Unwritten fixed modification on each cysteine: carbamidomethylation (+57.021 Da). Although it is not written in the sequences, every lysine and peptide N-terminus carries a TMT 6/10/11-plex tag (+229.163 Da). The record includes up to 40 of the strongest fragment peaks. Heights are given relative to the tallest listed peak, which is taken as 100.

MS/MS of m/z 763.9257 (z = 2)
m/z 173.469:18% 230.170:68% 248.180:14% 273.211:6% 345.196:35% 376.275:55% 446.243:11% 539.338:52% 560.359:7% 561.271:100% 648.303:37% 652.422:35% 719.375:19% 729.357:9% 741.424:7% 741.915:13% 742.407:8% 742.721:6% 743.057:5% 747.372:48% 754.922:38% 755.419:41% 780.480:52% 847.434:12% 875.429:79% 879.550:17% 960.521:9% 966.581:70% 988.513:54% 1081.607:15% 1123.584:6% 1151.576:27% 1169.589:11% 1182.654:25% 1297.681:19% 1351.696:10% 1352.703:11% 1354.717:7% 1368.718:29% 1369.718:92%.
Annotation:
376.275	y1+ +K
539.338	y2+ +Y
652.422	y3+ +L
780.480	y4+ +Q
879.550	y5+ +V
966.581	y6+ +S
1081.607	y7+ +D
1182.654	y8+ +T
345.196	b1+ +D
446.243	b2+ +T
561.271	b3+ +D
648.303	b4+ +S
747.372	b5+ +V
875.429	b6+ +Q
988.513	b7+ +L
1151.576	b8+ +Y
729.357	b5-H2O+
719.375	a5+
847.434	a6+
960.521	a7+
1123.584	a8+
754.922	precursor-H2O++
755.419	precursor-NH3++
230.170	intact tag
Match: DTDSVQLYK
Chance of being right: 99%
Calculated mass: 1525.8394 Da
Error: -1.7 ppm
Share of listed intensity explained: 78%
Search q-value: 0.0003
Protein match: Exportin-1 C-terminal domain-containing protein (CTHT_0002400, G0RZB7)
Protein's organism: Chaetomium thermophilum
Precursor neutral mass: 1525.837 Da
Order not shown by the fragments: none

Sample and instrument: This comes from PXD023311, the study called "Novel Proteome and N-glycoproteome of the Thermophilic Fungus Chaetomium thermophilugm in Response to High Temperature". In terms of species, the sample is from Thermochaetoides thermophila. Sample conditions: strain: CGMCC 3.17990; material: mycelium; medium: CCM medium; time: 3 days growth; temperature: 30, 50 and 55 °C mixed in one TMT set; fraction: 13. Proteolysis: trypsin. MS2 spectra: HCD, acquired on Q Exactive Plus.